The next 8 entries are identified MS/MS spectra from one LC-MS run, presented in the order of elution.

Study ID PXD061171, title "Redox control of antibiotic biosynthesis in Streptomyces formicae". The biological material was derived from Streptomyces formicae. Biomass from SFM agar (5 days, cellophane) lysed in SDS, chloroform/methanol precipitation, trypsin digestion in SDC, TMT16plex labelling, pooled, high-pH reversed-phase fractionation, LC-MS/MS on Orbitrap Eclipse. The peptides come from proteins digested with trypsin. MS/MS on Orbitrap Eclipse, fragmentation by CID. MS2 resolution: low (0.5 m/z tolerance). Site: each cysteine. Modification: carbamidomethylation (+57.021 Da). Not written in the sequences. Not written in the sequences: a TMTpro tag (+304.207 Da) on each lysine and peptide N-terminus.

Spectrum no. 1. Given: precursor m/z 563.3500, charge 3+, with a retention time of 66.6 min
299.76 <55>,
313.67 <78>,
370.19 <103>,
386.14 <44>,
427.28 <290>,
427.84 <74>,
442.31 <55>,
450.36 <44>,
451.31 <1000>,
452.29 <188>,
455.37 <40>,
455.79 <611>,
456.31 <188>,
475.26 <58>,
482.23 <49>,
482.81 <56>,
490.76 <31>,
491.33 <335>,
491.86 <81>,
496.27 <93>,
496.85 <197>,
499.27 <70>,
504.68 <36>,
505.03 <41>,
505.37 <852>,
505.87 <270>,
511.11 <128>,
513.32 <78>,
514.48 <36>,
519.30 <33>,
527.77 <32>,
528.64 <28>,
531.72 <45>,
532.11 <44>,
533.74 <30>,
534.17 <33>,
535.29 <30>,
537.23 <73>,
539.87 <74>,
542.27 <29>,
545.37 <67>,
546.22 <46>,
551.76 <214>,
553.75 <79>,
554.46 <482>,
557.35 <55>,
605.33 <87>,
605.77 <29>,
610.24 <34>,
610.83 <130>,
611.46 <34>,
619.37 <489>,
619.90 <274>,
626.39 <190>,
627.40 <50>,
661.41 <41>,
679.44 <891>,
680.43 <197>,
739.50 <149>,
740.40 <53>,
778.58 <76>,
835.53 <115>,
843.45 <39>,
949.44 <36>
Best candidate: HAILNGVDIK
Est. probability: 0.99
Precursor neutral mass: 1687.028 Da
Annotation: 370.19: b4^2; 427.28: b5^2; 442.31: b1; 451.31: y1; 452.29: y1 iso1; 455.79: b6^2; 475.26: y6^2; 496.27: b7-H2O^2 or b2-NH3; 505.37: b7^2; 513.32: b2; 514.48: b2 iso1; 610.83: b9-NH3^2 or b9-H2O^2; 619.37: b9^2; 626.39: b3; 627.40: b3 iso1; 661.41: y3-H2O; 679.44: y3; 680.43: y3 iso1; 739.50: b4; 740.40: b4 iso1; 778.58: y4; 835.53: y5

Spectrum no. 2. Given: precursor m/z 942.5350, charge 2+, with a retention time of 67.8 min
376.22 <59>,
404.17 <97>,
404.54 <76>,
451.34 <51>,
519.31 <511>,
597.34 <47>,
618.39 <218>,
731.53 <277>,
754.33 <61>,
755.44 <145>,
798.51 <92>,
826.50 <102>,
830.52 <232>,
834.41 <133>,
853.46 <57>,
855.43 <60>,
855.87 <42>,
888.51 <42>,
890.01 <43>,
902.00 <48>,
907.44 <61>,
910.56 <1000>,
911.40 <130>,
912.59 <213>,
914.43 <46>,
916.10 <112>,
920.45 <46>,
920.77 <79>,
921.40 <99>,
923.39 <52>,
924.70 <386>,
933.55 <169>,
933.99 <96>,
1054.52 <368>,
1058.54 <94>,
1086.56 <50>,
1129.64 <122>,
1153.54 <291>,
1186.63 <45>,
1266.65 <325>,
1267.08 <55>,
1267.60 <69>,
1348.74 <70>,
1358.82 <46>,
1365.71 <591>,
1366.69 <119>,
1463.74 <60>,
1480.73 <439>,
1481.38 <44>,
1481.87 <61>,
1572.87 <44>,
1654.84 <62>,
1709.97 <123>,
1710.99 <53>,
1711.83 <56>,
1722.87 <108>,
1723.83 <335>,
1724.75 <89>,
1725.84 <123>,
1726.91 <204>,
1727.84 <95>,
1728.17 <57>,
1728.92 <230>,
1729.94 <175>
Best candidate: VDVLVNNAGTATLHR
Est. probability: 0.99
Precursor neutral mass: 1883.055 Da
Annotation: 376.22: a1; 404.17: b1; 519.31: b2; 597.34: y5; 618.39: b3; 731.53: b4; 755.44: y7; 826.50: y8; 830.52: b5; 855.43: b14^2; 923.39: y9-NH3; 933.55: p-H2O^2; 1054.52: y10; 1058.54: b7; 1129.64: b8; 1153.54: y11; 1186.63: b9; 1266.65: y12; 1348.74: y13-NH3; 1358.82: b11; 1365.71: y13; 1366.69: y13 iso1; 1463.74: y14-NH3; 1480.73: y14; 1572.87: b13; 1709.97: b14; 1710.99: b14 iso1

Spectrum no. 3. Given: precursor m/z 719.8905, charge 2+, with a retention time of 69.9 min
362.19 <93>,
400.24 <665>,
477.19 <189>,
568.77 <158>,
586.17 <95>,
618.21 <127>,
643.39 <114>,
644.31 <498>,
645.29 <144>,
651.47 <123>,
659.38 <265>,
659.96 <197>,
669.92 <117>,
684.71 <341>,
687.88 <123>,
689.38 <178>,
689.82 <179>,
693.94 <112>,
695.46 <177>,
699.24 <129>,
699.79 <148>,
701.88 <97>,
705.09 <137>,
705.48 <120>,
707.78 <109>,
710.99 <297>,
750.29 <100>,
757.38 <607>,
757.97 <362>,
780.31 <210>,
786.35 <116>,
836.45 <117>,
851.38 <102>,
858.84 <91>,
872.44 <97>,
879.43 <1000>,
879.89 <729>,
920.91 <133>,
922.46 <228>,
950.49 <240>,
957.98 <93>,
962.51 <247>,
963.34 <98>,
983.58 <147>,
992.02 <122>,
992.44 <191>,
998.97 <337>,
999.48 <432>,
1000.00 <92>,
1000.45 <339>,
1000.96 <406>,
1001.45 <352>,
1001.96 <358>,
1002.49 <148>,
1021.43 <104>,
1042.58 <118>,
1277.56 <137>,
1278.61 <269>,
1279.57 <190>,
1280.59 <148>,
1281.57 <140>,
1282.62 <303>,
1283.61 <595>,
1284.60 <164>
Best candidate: GDLVFFHSGR
Est. probability: 0.90
Precursor neutral mass: 1437.766 Da
Annotation: 362.19: b1; 477.19: b2; 689.38: b4; 710.99: p-H2O^2; 750.29: y6; 836.45: b5; 962.51: y8; 963.34: y8 iso1; 983.58: b6

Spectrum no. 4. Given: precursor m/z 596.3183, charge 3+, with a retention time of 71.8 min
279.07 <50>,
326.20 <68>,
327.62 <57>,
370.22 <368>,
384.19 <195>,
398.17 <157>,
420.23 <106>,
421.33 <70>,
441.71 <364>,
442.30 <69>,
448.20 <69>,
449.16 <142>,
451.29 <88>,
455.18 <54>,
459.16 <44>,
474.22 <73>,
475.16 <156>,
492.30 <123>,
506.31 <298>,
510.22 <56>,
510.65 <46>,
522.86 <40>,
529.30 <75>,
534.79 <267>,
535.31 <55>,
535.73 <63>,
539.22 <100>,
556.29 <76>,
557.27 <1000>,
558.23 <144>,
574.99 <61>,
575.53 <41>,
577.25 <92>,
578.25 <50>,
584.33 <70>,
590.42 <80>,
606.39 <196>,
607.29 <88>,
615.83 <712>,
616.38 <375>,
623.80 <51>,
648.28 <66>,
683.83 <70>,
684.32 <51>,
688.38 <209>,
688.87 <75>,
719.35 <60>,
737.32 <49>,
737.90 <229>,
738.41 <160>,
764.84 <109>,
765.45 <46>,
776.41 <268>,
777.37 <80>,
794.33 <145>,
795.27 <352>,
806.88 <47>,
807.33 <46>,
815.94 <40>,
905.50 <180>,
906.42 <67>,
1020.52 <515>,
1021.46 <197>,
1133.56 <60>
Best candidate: DHPLDEGLNAFVR
Est. probability: 0.99
Precursor neutral mass: 1785.933 Da
Annotation: 384.19: b4^2; 420.23: b1; 441.71: b5^2; 492.30: y4; 506.31: b6^2; 529.30: a2; 534.79: b7^2; 539.22: b2-H2O; 557.27: b2; 558.23: b2 iso1; 590.42: p-H2O^3; 606.39: y5; 607.29: y5 iso1; 615.83: y11^2; 648.28: b9^2; 683.83: b10^2; 719.35: y6; 776.41: y7; 777.37: y7 iso1; 806.88: b12^2; 905.50: y8; 906.42: y8 iso1; 1020.52: y9; 1021.46: y9 iso1; 1133.56: y10

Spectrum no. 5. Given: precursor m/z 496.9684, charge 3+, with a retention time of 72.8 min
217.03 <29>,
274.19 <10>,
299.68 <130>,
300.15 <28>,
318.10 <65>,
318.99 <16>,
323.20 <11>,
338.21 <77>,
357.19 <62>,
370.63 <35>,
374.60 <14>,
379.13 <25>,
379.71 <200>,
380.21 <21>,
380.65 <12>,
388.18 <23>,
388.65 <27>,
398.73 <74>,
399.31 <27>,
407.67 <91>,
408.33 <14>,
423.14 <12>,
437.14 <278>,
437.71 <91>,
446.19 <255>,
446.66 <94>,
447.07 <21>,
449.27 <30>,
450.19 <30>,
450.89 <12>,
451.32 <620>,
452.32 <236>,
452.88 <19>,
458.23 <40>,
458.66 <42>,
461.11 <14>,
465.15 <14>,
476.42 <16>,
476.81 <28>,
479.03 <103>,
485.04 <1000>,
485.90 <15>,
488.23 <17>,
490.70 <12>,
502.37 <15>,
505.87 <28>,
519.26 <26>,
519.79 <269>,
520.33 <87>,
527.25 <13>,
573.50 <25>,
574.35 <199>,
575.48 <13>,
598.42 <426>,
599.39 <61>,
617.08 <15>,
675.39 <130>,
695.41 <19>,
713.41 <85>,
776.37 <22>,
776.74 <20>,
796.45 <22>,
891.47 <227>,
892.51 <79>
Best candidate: LGVTTDFK
Est. probability: 0.99
Precursor neutral mass: 1487.883 Da
Annotation: 299.68: y2^2; 338.21: b4^2; 357.19: y3^2; 379.71: b5-H2O^2; 388.65: b5^2; 398.73: y4-H2O^2; 407.67: y4^2; 437.14: b6-H2O^2; 446.19: b6^2; 449.27: y5-H2O^2; 451.32: y1; 452.32: y1 iso1; 519.79: b7^2; 574.35: b3; 575.48: b3 iso1; 598.42: y2; 599.39: y2 iso1; 675.39: b4; 713.41: y3; 776.37: b5; 796.45: y4-H2O; 891.47: b6; 892.51: b6 iso1

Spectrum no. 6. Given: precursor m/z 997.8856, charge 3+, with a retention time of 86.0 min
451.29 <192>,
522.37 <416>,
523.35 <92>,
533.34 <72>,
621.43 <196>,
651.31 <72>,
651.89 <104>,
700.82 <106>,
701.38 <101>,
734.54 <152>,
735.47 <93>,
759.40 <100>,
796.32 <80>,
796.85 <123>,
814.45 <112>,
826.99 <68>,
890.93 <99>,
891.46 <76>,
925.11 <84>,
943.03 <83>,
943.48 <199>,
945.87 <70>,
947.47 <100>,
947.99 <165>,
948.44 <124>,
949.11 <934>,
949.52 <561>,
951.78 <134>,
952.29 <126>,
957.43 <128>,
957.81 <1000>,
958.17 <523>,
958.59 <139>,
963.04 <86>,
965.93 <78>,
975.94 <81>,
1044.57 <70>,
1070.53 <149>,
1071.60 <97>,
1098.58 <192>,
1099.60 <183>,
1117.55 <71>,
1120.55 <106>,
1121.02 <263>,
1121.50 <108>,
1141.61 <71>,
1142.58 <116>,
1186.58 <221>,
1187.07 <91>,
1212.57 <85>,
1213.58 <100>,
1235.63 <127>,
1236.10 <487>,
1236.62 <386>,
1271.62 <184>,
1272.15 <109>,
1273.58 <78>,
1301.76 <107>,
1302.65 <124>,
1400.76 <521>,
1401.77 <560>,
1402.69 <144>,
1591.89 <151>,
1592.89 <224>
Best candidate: VEPALTEGAEVPDLDGSTTALVAK
Est. probability: 0.90
Precursor neutral mass: 2990.635 Da
Annotation: 451.29: y1; 522.37: y2; 523.35: y2 iso1; 533.34: b2; 621.43: y3; 651.31: b10^2; 701.38: b4; 734.54: y4; 735.47: y4 iso1; 796.85: y13^2; 814.45: b5; 945.87: y16^2; 949.52: b16^2; 1044.57: b7; 1120.55: b20-H2O^2; 1186.58: b21^2; 1236.10: b22^2; 1271.62: b23^2; 1301.76: b10; 1400.76: b11; 1401.77: b11 iso1; 1591.89: y13

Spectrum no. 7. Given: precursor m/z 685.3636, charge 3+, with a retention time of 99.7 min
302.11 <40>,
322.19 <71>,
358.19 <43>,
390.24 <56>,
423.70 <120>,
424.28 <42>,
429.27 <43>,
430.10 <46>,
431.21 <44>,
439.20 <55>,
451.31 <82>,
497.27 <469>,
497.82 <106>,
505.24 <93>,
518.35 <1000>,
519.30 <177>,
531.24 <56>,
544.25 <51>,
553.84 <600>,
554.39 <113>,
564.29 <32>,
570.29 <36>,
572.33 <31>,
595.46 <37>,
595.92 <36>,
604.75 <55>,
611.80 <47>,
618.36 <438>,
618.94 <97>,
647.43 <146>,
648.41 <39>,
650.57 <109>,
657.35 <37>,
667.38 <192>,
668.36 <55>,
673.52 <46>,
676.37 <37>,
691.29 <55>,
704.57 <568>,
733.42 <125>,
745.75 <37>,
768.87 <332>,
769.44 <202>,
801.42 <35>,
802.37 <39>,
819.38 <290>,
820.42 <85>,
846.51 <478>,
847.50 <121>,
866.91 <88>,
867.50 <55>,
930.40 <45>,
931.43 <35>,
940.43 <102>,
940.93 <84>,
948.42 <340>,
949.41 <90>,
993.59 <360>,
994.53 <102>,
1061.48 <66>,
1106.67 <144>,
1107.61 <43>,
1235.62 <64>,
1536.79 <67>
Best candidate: EIADIFLEDGEPVFR
Est. probability: 0.99
Precursor neutral mass: 2053.069 Da
Annotation: 322.19: y2; 423.70: b5^2; 497.27: b6^2; 518.35: y4; 519.30: y4 iso1; 531.24: y9^2; 553.84: b7^2; 595.92: y10-H2O^2; 604.75: y10^2; 618.36: b3 or b8^2; 647.43: y5; 648.41: y5 iso1; 704.57: b10^2; 733.42: b4; 768.87: b11^2; 801.42: y7-H2O; 819.38: y7; 820.42: y7 iso1; 846.51: b5; 847.50: b5 iso1; 866.91: b13^2; 940.43: b14^2; 948.42: y8; 949.41: y8 iso1; 993.59: b6; 994.53: b6 iso1; 1061.48: y9; 1106.67: b7; 1107.61: b7 iso1; 1235.62: b8; 1536.79: b11

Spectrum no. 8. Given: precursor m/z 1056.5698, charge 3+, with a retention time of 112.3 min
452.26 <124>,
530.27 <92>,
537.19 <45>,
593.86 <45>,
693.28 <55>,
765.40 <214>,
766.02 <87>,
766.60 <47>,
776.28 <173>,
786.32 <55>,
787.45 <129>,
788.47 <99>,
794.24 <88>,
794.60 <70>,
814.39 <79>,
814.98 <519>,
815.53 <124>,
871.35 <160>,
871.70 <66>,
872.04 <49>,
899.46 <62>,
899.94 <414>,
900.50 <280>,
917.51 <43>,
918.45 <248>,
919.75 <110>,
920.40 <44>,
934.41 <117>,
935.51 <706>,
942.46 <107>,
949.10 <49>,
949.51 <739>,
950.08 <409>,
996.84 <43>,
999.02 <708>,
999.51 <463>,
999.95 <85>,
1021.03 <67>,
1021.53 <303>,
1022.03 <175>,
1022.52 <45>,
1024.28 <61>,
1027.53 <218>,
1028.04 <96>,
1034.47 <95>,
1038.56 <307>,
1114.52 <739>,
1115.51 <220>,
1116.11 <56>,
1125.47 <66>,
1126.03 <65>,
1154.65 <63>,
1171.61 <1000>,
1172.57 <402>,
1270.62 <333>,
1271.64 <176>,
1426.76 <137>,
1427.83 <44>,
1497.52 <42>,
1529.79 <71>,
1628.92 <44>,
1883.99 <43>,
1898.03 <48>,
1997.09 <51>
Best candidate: FPGLDPAAIDDIVLGVVGPVGDQGSDIAR
Est. probability: 0.90
Precursor neutral mass: 3166.688 Da
Annotation: 452.26: b1; 593.86: b9^2; 765.40: b12^2; 814.98: b13^2; 871.35: b14^2; 899.94: b15^2; 918.45: y9; 934.41: y19^2; 949.51: b16^2; 999.02: b17^2; 1027.53: b18^2; 1114.52: y11; 1115.51: y11 iso1; 1171.61: y12; 1172.57: y12 iso1; 1270.62: y13; 1271.64: y13 iso1; 1426.76: y15; 1427.83: y15 iso1; 1497.52: b28^2; 1529.79: b12; 1628.92: b13; 1898.03: b16; 1997.09: b17